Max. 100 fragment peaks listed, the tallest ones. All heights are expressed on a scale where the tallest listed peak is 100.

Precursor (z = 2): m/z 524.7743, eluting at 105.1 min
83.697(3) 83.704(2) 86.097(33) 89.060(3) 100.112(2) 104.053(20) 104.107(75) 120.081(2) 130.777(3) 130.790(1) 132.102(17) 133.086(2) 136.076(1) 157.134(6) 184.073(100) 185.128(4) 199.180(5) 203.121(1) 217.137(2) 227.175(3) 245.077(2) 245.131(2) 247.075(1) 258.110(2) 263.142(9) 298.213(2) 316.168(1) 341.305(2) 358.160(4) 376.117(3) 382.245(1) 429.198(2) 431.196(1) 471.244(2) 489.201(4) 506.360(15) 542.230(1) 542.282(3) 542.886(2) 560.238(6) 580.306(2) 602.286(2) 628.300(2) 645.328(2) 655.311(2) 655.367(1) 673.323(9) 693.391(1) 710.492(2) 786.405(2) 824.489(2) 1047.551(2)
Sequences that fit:
1. ALMDEILML, probability 0.99
Molecular formula: C46H81N9O14S2; Error: -0.4 ppm; Bond coverage: 7 of 8; From protein: Nesprin-1 (SYNE1, Q8NF91); Location: 6005-6013; Taxon: Homo sapiens; Stretches of unproven order: A1-L2
Peaks accounted for: 132.10 (y1) | 263.14 (y2) | 185.13 (b2) | 316.17 (b3) | 431.20 (b4) | 560.24 (b5) | 673.32 (b6) | 786.41 (b7) | 245.13 (y2-H2O) | 542.23 (b5-H2O) | 655.31 (b6-H2O) | 157.13 (a2) | 645.33 (a6) | 358.16 (internal-DEI) | 376.12 (internal-MDE) | 471.24 (internal-DEIL) | 489.20 (internal-LMDE) | 86.10 (immonium L/I) | 104.05 (immonium M)

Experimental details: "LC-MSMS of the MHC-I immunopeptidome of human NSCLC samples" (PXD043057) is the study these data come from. The sample material stems from Homo sapiens. Sample details: material: lung tumor tissue; clinical group: non-small cell lung carcinoma; extract: MHC class I immunoprecipitation (W6/32), eluted peptides. Enzyme: none (no digestion step). The instrument was orbitrap.